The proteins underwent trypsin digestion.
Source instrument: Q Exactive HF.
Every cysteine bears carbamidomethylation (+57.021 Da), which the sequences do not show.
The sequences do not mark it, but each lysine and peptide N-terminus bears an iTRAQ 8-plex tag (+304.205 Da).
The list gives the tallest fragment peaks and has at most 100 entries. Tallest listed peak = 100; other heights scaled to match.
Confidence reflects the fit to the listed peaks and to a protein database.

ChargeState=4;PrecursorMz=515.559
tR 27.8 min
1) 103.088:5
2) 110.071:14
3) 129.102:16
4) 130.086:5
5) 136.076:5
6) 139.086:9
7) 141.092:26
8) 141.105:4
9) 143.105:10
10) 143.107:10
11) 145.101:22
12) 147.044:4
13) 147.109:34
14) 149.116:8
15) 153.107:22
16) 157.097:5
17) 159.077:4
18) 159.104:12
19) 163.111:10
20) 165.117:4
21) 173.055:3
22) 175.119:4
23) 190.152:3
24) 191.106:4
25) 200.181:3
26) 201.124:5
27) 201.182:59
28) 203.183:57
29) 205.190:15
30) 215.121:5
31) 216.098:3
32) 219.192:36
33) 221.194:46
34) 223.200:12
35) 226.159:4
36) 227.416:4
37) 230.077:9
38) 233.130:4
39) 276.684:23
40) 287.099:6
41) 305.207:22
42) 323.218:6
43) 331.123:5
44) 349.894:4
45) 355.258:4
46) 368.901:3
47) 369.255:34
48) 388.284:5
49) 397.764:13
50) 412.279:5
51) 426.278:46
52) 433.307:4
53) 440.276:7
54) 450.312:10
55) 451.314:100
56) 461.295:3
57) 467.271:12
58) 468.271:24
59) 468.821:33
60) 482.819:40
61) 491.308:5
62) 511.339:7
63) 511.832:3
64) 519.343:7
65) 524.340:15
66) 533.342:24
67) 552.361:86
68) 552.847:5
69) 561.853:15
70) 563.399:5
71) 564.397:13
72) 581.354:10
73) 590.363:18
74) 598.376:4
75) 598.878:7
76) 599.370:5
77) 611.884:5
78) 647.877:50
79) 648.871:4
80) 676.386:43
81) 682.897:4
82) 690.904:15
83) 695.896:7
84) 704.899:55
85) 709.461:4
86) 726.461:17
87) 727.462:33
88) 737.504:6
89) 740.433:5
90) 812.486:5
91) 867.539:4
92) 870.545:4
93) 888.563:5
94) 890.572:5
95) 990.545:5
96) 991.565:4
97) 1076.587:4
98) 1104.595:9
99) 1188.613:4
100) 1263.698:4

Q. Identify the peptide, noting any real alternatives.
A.
- KGGLTGGDGGVTK (0.99)

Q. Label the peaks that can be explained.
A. y1 (451.314) | y1 2+ (226.159) | y2 (552.361) | y2 2+ (276.684) | b1 (737.504) | b1 2+ (369.255) | b2 2+ (397.764) | b3 2+ (426.278) | b4 2+ (482.819) | b5 2+ (533.342) | b6 2+ (561.853) | b7 2+ (590.363) | b8 2+ (647.877) | b9 2+ (676.386) | b10 2+ (704.899) | b5-H2O 2+ (524.340) | b6-H2O 2+ (552.847) | b7-H2O 2+ (581.354) | b10-H2O 2+ (695.896) | internal GV-CO (129.102) | internal GV (157.097) | internal GD (173.055) | internal TGG (216.098) | internal TGGD (331.123) | cleaved tag (305.207)

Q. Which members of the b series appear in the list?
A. b1, b2, b3, b4, b5, b6, b7, b8, b9 and b10.

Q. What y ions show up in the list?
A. y1 and y2.

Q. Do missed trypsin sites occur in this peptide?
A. 1 missed: after K1.